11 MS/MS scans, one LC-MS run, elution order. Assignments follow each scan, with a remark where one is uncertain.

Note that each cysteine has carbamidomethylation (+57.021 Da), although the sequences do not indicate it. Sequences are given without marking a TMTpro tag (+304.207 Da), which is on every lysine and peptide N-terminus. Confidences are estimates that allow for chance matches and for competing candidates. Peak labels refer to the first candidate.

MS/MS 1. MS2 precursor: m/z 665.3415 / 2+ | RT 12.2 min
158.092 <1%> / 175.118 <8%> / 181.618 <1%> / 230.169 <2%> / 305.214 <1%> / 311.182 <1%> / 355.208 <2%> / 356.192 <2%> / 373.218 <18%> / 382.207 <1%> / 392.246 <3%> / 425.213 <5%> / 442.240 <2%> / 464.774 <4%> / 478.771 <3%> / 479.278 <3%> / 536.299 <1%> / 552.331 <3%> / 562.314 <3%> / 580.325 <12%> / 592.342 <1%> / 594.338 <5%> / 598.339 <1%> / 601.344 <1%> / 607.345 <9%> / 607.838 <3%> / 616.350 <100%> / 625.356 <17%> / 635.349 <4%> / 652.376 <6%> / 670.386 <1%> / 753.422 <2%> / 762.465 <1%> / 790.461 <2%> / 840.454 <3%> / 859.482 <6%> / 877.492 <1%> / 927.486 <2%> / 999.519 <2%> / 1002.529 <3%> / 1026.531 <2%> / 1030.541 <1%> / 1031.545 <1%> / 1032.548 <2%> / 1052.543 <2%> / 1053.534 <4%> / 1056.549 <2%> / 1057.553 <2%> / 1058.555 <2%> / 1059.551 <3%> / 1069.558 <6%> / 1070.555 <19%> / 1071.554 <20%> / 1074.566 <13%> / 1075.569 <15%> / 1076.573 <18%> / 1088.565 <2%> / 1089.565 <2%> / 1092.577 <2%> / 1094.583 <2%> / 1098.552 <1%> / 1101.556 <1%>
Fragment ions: {"y1 +R": 175.118, "y3 +PT": 373.218, "b1 +S": 392.246, "b2 +S": 479.278, "b3 +T": 580.325, "b5 +PL": 790.461, "y1-NH3": 158.092, "y3-H2O": 355.208, "y3-NH3": 356.192, "y4-H3PO4": 442.240, "y6-H3PO4": 652.376, "y7-H3PO4": 753.422, "y8-H3PO4": 840.454, "b3-H2O": 562.314, "b6-H3PO4": 859.482, "a3": 552.331, "a5": 762.465, "prec-H3PO4 2+": 616.350, "cleaved tag": 305.214}
Sequence: SSTPLS(+79.97)PTR
Reliability: near certain, 99%
Precursor mass error: +1.7 ppm; Cleavages seen: 6 of 8; Neutral mass: 1328.668 Da

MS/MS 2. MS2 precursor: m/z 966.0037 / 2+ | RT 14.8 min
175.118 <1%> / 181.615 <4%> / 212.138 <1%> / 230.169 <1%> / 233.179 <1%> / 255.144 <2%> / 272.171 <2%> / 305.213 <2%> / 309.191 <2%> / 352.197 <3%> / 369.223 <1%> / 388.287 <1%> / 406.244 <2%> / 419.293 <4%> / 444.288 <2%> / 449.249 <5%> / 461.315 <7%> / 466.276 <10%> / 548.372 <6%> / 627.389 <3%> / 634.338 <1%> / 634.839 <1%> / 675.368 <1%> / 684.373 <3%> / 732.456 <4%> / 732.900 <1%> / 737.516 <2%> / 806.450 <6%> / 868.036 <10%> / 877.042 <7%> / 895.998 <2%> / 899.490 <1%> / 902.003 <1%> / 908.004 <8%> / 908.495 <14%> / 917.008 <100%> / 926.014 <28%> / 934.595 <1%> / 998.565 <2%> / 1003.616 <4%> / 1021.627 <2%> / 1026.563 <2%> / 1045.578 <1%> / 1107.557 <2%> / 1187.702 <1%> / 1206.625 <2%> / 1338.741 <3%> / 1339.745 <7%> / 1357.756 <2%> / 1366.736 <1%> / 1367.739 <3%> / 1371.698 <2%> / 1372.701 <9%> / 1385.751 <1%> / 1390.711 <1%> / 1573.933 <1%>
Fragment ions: {"y1 +R": 175.118, "y2 +P": 272.171, "y3 +P": 369.223, "y4 +P": 466.276, "y8": 806.450, "b1 +R": 461.315, "y2-NH3": 255.144, "y3-NH3": 352.197, "y4-NH3": 449.249, "y14-H3PO4": 1371.698, "b3-H3PO4": 627.389, "b7-H3PO4": 1026.563, "b10-H3PO4 2+": 634.338, "b11-H3PO4": 1366.736, "cleaved tag": 305.213, "b10-H3PO4 2+ isotope": 634.839, "b11-H3PO4 isotope": 1367.739, "y14-H3PO4 isotope": 1372.701}
Sequence: RPS(+79.97)VNGEPGSVPPPR as its M+1 isotope
Reliability: near certain, 99%
Cleavages seen: 6 of 14; Neutral mass: 1929.993 Da (M+1 peak)

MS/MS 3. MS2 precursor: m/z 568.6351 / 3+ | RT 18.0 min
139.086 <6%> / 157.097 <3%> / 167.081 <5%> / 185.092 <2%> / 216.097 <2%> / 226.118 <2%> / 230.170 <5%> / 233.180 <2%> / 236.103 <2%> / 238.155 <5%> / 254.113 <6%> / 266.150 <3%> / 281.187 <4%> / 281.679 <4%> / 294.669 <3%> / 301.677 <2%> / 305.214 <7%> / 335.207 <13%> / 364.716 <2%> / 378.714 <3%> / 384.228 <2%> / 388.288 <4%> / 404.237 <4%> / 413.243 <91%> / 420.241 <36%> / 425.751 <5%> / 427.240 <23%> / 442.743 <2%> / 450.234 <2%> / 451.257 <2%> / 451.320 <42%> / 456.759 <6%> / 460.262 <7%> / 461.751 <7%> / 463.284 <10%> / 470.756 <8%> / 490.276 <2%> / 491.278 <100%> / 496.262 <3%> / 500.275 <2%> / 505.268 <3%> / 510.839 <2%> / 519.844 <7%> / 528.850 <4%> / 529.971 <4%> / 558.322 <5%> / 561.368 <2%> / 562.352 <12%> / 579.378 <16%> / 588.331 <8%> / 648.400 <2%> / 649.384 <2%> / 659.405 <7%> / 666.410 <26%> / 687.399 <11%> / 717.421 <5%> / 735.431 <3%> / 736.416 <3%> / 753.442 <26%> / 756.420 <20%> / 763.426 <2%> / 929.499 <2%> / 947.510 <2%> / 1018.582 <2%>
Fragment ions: {"y1 +K": 451.320, "y2 +Q": 579.378, "y3 +S": 666.410, "y4 +S": 753.442, "y5 2+ +P": 425.751, "b1 +D": 420.241, "b2 +A": 491.278, "b3 +P": 588.331, "b4 +V": 687.399, "y2-H2O": 561.368, "y2-NH3": 562.352, "y2-NH3 2+": 281.679, "y3-H2O": 648.400, "y3-NH3": 649.384, "y4-H2O": 735.431, "y4-NH3": 736.416, "y6-H3PO4 2+": 460.262, "y7-H3PO4": 1018.582, "y8-H3PO4 2+": 558.322, "b5-H3PO4": 756.420, "a2": 463.284, "a4": 659.405, "internal PS-CO": 157.097, "internal PS-H2O": 167.081, "internal PS": 185.092, "internal SQ": 216.097, "cleaved tag": 305.214}
Sequence: DAPVS(+79.97)PSSQK
Reliability: near certain, 99%
Precursor mass error: +2.7 ppm; Cleavages seen: 9 of 9; Neutral mass: 1702.883 Da

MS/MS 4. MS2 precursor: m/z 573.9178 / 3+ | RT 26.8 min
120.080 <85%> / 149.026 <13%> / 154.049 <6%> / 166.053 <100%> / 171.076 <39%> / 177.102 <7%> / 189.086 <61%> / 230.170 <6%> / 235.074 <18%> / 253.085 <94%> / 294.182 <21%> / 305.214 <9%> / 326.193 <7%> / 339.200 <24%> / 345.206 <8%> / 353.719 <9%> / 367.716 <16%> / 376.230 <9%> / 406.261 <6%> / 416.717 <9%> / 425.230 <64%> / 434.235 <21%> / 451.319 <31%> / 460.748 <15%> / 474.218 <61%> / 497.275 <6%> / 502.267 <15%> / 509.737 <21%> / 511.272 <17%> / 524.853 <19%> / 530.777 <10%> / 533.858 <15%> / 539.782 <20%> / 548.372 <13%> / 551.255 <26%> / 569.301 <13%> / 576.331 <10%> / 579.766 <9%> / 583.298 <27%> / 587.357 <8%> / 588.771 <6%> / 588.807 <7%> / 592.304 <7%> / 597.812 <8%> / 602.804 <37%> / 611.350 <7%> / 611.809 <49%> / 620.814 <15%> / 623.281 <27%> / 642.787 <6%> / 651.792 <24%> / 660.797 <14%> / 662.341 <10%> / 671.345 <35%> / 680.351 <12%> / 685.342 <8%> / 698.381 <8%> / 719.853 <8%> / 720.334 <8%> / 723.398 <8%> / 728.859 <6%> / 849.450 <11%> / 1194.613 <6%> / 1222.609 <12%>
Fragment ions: {"y1 +M(+15.99)": 166.053, "y2 +S": 253.085, "b5 2+": 474.218, "b6 2+ +A": 509.737, "b8 2+ +TG": 588.771, "b10 2+ +SG": 660.797, "y2-CH4SO": 189.086, "y2-H2O": 235.074, "b3-H3PO4": 587.357, "b3-H3PO4 2+": 294.182, "b4-H3PO4 2+": 367.716, "b5-H3PO4": 849.450, "b5-H3PO4 2+": 425.230, "b6-H3PO4 2+": 460.748, "b7-H3PO4 2+": 511.272, "b7-H2O 2+": 551.255, "b8-H3PO4 2+": 539.782, "b8-H2O 2+": 579.766, "b9-H3PO4 2+": 583.298, "b9-H2O 2+": 623.281, "b10-H3PO4": 1222.609, "b10-H3PO4 2+": 611.809, "b10-H2O 2+": 651.792, "b12-H3PO4 2+": 728.859, "F immonium": 120.080, "cleaved tag": 305.214}
Sequence: RGS(+79.97)FDATGSGFSM(+15.99)
Reliability: likely, 75%
Neutral mass: 1718.732 Da

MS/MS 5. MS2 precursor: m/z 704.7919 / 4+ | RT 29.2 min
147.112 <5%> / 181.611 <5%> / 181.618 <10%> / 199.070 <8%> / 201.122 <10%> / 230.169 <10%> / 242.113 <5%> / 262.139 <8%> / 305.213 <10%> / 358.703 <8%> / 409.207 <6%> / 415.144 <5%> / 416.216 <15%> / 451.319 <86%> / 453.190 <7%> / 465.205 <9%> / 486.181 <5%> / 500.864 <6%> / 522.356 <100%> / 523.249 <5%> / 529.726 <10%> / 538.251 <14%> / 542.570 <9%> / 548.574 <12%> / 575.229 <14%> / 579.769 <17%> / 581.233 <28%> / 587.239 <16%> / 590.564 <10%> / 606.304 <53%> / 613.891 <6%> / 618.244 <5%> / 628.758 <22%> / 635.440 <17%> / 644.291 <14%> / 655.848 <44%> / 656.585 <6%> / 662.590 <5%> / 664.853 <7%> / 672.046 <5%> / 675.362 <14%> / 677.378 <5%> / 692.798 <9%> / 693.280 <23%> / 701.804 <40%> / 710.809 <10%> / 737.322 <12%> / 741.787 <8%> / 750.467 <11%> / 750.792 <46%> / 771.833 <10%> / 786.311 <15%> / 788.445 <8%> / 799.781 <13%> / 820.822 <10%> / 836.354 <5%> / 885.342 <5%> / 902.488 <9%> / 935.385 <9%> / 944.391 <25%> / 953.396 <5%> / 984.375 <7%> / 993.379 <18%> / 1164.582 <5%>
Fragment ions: {"y1 +K": 451.319, "y2 +A": 522.356, "y3 +L": 635.440, "y4 +D": 750.467, "b5 2+": 465.205, "b6 2+ +E": 529.726, "b7 2+ +D": 587.239, "b10 2+ +T(+79.97)ED": 799.781, "y14-NH3 2+": 993.379, "b4-H3PO4 2+": 358.703, "b5-H3PO4 2+": 416.216, "b7-H3PO4 2+": 538.251, "b8-H3PO4 2+": 628.758, "b9-H3PO4 2+": 693.280, "b10-H3PO4 2+": 750.792, "b11-H3PO4 2+": 786.311, "cleaved tag": 305.213}
Sequence: GRES(+79.97)DEDT(+79.97)EDAS(+79.97)ETDLAK
Reliability: toss-up, 50%
Alternative assignments: GRES(+79.97)DEDT(+79.97)EDASET(+79.97)DLAK [toss-up, 45%]
The site of the modification is ambiguous.
Neutral mass: 2815.138 Da

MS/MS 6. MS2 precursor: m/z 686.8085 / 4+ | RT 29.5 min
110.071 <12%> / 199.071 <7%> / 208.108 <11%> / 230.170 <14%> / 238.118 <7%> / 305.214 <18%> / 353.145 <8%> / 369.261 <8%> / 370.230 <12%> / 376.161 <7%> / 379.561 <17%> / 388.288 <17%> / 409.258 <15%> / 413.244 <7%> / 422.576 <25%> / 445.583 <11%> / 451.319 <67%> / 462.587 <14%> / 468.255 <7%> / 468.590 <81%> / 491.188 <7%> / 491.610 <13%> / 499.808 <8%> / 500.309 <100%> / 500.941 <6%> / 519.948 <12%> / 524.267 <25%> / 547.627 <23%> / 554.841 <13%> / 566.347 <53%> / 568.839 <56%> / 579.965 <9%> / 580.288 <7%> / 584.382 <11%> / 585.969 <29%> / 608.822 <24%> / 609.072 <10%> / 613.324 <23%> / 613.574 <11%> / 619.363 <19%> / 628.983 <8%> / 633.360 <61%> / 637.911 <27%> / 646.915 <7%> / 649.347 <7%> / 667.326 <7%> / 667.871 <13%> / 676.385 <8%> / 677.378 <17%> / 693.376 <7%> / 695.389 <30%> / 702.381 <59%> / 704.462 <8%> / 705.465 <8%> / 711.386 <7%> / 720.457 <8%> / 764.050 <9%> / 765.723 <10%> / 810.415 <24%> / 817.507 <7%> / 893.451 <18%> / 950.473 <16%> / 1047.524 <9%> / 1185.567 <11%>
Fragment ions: {"y1 +K": 451.319, "y2 +D": 566.347, "y3 +E": 695.389, "y4 +D": 810.415, "b1 2+ +K": 369.261, "b3 2+ +FD": 500.309, "b4 2+ +H": 568.839, "b4 3+": 379.561, "b5 2+ +E": 633.360, "b5 3+": 422.576, "y3-H2O": 677.378, "y5-H3PO4": 893.451, "y6-H3PO4": 950.473, "y7-H3PO4": 1047.524, "y7-H3PO4 2+": 524.267, "b6-H3PO4 2+": 667.871, "H immonium": 110.071, "cleaved tag": 305.214}
Sequence: KFDHES(+79.97)S(+79.97)PGT(+79.97)DEDK
Reliability: near certain, 99%
Precursor mass error: +1.7 ppm; Cleavages seen: 8 of 13; Neutral mass: 2743.205 Da

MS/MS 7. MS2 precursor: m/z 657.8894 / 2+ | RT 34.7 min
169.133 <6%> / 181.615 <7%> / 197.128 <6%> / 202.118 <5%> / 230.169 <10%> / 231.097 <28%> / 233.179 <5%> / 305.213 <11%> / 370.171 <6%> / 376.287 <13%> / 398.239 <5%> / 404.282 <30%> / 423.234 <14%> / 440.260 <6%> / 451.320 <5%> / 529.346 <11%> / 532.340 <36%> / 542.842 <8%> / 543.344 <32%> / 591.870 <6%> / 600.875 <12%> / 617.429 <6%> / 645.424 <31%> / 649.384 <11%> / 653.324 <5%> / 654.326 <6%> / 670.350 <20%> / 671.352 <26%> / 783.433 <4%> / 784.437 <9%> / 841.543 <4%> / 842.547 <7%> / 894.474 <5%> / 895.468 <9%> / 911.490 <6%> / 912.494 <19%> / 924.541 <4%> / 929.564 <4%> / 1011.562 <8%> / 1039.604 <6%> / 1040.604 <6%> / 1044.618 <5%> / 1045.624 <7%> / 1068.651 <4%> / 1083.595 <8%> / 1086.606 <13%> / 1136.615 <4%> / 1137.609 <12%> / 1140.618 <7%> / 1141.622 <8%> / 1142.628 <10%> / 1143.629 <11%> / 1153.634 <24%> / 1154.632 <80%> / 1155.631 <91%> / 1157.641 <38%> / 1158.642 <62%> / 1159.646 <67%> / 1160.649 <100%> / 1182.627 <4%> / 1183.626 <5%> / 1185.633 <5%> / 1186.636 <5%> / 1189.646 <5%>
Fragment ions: {"y2 +PD": 231.097, "y6": 670.350, "y7 +I": 783.433, "y8 +Q": 911.490, "b1 +V": 404.282, "b2 +Q": 532.340, "b3 +I": 645.424, "b5 +PV": 841.543, "b7 2+ +SR": 542.842, "y3-NH3": 370.171, "y6-NH3": 653.324, "y8-NH3": 894.474, "a1": 376.287, "a3": 617.429, "internal PVSR": 440.260, "cleaved tag": 305.213}
Sequence: VQIPVSRPD
Reliability: near certain, 99%
Precursor mass error: +1.1 ppm; Cleavages seen: 5 of 8; Neutral mass: 1313.764 Da

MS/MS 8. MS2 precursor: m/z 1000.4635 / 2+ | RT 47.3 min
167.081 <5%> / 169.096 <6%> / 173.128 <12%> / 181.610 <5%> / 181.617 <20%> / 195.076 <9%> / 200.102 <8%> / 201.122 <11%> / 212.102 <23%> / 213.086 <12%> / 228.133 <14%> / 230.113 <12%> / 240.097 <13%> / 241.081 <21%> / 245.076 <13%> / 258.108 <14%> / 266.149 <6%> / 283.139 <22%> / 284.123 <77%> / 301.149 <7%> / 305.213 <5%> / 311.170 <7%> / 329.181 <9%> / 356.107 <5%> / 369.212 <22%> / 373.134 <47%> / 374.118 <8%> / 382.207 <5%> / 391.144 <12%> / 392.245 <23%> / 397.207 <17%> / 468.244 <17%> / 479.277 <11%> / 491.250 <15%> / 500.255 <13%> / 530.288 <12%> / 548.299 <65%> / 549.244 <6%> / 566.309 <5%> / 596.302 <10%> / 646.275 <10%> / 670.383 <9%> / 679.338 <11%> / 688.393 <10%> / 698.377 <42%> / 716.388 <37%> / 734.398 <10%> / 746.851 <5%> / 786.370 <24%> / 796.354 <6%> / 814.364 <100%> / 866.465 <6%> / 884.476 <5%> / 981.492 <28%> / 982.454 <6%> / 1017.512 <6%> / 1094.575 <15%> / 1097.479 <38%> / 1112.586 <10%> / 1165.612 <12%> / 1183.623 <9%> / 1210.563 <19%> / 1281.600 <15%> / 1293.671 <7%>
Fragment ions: {"y3 +QED": 391.144, "b1 +S": 392.245, "b2 +S": 479.277, "b3 +S(+79.97)": 646.275, "b5 +PA": 814.364, "b7 +PA": 982.454, "b8 +D": 1097.479, "b9 +I": 1210.563, "b10 +A": 1281.600, "y2-H2O": 245.076, "y3-H2O": 373.134, "y3-NH3": 374.118, "b3-H3PO4": 548.299, "b5-H3PO4": 716.388, "b5-H2O": 796.354, "b7-H3PO4": 884.476, "b9-H3PO4": 1112.586, "b10-H3PO4": 1183.623, "a5": 786.370, "internal PA": 169.096, "internal TV-CO": 173.128, "internal AQ": 200.102, "internal TV": 201.122, "internal QT-H2O": 212.102, "internal VQ": 228.133, "internal QT": 230.113, "internal QE-H2O": 240.097, "internal QE": 258.108, "internal PAP": 266.149, "internal AQT-H2O": 283.139, "internal PAD": 284.123, "internal AQT": 301.149, "internal QTV-H2O": 311.170, "internal QTV": 329.181, "internal PADI": 397.207, "internal PADIA": 468.244, "internal PADIAQ": 596.302, "cleaved tag": 305.213}
Sequence: SSS(+79.97)PAPADIAQTVQED
Reliability: near certain, 98%
Precursor mass error: +0.8 ppm; Cleavages seen: 9 of 15; Neutral mass: 1998.912 Da

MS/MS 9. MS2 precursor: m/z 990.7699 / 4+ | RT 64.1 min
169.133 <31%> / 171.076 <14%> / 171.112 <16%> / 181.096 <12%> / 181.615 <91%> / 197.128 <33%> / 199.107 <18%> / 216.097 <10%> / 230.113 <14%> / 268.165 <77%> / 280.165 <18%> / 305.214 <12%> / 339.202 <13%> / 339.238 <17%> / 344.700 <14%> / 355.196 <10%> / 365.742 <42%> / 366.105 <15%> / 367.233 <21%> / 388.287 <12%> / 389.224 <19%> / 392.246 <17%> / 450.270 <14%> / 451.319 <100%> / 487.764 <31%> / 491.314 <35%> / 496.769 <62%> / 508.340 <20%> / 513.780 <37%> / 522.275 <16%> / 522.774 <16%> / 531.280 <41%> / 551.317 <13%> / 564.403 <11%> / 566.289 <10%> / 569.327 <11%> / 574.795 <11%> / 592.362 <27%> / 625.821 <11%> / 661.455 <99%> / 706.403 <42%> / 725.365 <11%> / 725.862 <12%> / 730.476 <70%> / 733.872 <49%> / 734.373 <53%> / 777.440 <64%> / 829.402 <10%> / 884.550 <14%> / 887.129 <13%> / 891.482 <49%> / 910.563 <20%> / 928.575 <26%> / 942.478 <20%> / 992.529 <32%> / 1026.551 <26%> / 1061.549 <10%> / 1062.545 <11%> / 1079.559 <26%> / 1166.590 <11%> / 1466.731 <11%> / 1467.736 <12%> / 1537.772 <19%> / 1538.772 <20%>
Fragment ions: {"y1 +K": 451.319, "y2 +I": 564.403, "y3 +P": 661.455, "y6 +PTS(+79.97)": 1026.551, "y6 2+": 513.780, "b1 +S": 392.246, "b2 +V": 491.314, "b3 +T": 592.362, "b4 +N": 706.403, "b5 +A": 777.440, "b6 +N": 891.482, "b7 +T": 992.529, "b8 +S": 1079.559, "b9 +S": 1166.590, "b12 +TQA": 1466.731, "b13 +A": 1537.772, "y4-H3PO4": 730.476, "y4-H3PO4 2+": 365.742, "y6-H3PO4": 928.575, "b8-H2O": 1061.549, "internal PV-CO": 169.133, "internal VA": 171.112, "internal TP-H2O": 181.096, "internal PV": 197.128, "internal TP": 199.107, "internal TN": 216.097, "internal TQ": 230.113, "internal APV": 268.165, "internal AAPV": 339.202, "internal PTS(+79.97)": 366.105, "internal PVAV": 367.233, "internal PVAVTT": 569.327, "cleaved tag": 305.214, "b8-H2O isotope": 1062.545, "b12 isotope": 1467.736, "b13 isotope": 1538.772}
Sequence: SVTNANTSSTQAAPVAVTTPTVSSGQATPTS(+79.97)PIK
Reliability: very likely, 90%
Precursor mass error: +3.0 ppm; Cleavages seen: 15 of 33; Neutral mass: 3959.050 Da

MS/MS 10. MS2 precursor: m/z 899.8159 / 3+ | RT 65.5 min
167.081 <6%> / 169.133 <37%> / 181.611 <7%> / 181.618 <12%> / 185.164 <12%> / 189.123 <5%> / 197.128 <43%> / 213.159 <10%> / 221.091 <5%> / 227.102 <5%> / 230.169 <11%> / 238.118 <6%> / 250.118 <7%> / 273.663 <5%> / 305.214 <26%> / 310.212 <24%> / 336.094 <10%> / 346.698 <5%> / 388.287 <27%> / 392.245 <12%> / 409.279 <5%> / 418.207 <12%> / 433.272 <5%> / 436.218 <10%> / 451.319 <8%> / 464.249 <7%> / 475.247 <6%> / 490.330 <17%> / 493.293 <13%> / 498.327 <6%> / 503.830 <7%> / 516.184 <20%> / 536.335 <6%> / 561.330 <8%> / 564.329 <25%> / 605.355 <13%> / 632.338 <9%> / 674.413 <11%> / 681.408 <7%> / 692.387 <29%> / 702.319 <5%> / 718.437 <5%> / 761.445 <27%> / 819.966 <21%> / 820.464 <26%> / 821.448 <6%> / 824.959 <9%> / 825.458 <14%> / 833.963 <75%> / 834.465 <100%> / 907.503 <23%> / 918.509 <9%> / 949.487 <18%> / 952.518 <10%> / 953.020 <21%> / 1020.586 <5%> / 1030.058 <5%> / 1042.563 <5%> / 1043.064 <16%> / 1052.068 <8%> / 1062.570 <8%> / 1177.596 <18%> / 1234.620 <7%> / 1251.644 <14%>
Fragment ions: {"y2 +VA": 189.123, "y5 +PVI": 498.327, "b1 +S": 392.245, "b2 +T": 493.293, "b3 +A": 564.329, "b4 +Q": 692.387, "b6 +QE": 949.487, "b7 +L": 1062.570, "b8 +D": 1177.596, "b9 +G": 1234.620, "b10 2+ +K": 833.963, "b10-H2O 2+": 824.959, "b10-NH3 2+": 825.458, "b13-H3PO4 2+": 952.518, "a3": 536.335, "internal PVI": 310.212, "internal PAS(+79.97)": 336.094, "internal PVIV": 409.279, "internal DGK": 605.355, "internal LDGK": 718.437, "cleaved tag": 305.214, "b10 2+ isotope": 834.465, "b13-H3PO4 2+ isotope": 953.020}
Sequence: STAQQELDGKPAS(+79.97)PTPVIVA
Reliability: very likely, 90%
Alternative assignments: STAQQELDGKPASPT(+79.97)PVIVA [long shot, 5%]
The site of the modification is ambiguous.
Precursor mass error: -0.9 ppm; Cleavages seen: 11 of 19; Neutral mass: 2696.426 Da

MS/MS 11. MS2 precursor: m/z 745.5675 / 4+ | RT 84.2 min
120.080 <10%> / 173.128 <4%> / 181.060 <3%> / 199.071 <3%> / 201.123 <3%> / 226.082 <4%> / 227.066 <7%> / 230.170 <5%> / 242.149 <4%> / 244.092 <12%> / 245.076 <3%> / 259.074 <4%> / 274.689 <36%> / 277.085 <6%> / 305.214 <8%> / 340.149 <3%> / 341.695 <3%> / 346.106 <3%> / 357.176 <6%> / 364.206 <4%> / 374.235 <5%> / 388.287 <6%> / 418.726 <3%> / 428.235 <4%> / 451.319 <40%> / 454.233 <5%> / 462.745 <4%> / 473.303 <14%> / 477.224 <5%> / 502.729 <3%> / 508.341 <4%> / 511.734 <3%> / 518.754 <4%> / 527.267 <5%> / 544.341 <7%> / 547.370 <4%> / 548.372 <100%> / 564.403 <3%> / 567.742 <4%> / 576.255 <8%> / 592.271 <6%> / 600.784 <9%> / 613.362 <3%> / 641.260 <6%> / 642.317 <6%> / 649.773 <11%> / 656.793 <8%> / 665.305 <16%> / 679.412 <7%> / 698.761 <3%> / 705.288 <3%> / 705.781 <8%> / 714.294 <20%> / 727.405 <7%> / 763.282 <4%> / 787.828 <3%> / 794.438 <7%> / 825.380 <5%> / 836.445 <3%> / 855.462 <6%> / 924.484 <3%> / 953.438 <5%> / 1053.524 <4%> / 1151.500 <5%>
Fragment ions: {"y1 +K": 451.319, "y2 +P": 548.372, "y2 2+": 274.689, "y3 +M": 679.412, "y4 +D": 794.438, "b3 +S(+79.97)VA": 642.317, "b2-H3PO4": 473.303, "b3-H3PO4": 544.341, "b5-H3PO4": 825.380, "b6-H3PO4": 953.438, "internal SL-CO": 173.128, "internal SL": 201.123, "internal LQ": 242.149, "internal QD": 244.092, "internal EM(+15.99)-H2O": 259.074, "internal EM(+15.99)": 277.085, "internal LQD": 357.176, "F immonium": 120.080, "cleaved tag": 305.214}
Sequence: S(+79.97)VAS(+79.97)NQS(+79.97)EM(+15.99)EFSSLQDMPK
Reliability: very likely, 85%
Precursor mass error: +1.0 ppm; Cleavages seen: 5 of 18; Neutral mass: 2978.241 Da

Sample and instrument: Species of origin: Homo sapiens. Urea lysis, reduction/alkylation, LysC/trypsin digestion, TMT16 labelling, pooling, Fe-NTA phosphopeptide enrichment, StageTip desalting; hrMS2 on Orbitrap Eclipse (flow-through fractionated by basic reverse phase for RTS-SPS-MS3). Experimental condition: strain: RPE1; material: cells; tmt mix: wild type and Cdh1 mutant, barasertib and untreated. The protease used was trypsin. The peptide ions were fragmented by HCD; the mass spectrometer was Orbitrap Eclipse.